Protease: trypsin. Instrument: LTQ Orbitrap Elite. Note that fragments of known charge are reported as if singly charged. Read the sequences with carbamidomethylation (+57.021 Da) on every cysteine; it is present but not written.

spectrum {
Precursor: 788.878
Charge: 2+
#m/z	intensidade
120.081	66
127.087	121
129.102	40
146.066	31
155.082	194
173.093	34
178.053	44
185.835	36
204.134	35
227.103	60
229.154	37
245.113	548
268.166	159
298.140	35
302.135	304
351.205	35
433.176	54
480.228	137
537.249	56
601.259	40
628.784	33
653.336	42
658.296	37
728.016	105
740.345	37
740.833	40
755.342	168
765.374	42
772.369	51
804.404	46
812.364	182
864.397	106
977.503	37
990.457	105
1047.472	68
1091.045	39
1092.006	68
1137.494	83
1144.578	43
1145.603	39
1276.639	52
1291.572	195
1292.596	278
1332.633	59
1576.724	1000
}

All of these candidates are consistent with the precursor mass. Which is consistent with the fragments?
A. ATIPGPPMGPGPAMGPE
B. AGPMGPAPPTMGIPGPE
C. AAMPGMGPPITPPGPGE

A. In terms of matched b and y ions, the counts are 12 for A, 3 for B and 1 for C.

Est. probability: 99%
Assigned peaks:
155.082: b2-H2O
173.093: b2
227.103: y2-H2O
245.113: y2
268.166: b3-H2O
302.135: y3
433.176: y4
480.228: internal PGPPM
537.249: internal PGPPMG
601.259: y6
658.296: y7
755.342: y8
804.404: b9-H2O
812.364: y9
1137.494: y12
1144.578: b13
1291.572: y14
1332.633: b15